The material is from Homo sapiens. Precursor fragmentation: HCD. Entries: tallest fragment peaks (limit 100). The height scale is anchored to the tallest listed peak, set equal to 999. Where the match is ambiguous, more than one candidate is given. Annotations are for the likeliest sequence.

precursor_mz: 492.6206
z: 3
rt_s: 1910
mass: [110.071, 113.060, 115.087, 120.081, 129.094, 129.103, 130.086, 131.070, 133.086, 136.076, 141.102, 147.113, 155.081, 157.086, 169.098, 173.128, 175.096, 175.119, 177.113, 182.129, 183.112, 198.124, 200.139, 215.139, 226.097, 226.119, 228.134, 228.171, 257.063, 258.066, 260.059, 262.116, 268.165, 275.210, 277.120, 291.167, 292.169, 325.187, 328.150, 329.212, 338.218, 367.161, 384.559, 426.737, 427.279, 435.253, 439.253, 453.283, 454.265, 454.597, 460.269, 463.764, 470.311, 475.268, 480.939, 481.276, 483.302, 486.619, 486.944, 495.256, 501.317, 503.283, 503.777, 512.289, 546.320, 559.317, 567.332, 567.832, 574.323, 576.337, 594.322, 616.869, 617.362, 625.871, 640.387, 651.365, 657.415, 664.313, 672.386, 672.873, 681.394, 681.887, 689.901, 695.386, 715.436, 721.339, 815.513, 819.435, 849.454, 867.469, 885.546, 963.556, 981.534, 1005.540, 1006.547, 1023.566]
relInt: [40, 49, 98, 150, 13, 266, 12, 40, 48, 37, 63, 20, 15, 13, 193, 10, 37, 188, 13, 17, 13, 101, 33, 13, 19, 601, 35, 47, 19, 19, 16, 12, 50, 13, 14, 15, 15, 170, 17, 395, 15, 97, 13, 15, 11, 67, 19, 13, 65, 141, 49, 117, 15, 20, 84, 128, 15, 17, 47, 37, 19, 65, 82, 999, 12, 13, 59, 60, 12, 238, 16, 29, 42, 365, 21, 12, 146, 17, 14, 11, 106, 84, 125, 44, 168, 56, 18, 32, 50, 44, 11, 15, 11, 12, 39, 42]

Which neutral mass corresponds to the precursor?
1474.840 Da, found by subtracting 1.00728 from the m/z and multiplying the difference by 3.

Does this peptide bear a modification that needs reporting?
No.

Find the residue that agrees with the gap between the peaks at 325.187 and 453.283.
For a gap of 128.096, the match is lysine (K), with residue mass 128.095.

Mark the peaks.
mz,ion
175.119,y1 +R
657.415,y6
329.212,y6^2+
435.253,y8^2+ +PD
463.764,y9^2+ +G
1023.566,y10 +P
512.289,y10^2+
576.337,y11^2+ +K
384.559,y11^3+
625.871,y12^2+ +V
689.901,y13^2+ +Q
460.269,y13^3+
226.119,b2 +PQ
325.187,b3 +V
453.283,b4 +K
819.435,b8
651.365,b13^2+
427.279,y3-NH3
640.387,y6-NH3
426.737,y8-NH3^2+
1006.547,y10-NH3
503.283,y10-H2O^2+
503.777,y10-NH3^2+
567.332,y11-H2O^2+
616.869,y12-H2O^2+
617.362,y12-NH3^2+
198.124,a2
486.619,precursor-H2O^3+
486.944,precursor-NH3^3+
155.081,internal-PG
200.139,internal-QV-CO
228.134,internal-QV
228.171,internal-VK
367.161,internal-PGPD
567.832,y11-H2O^2+ isotope

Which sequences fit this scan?
PQVKPGPDGGVLRR (confident, 99%)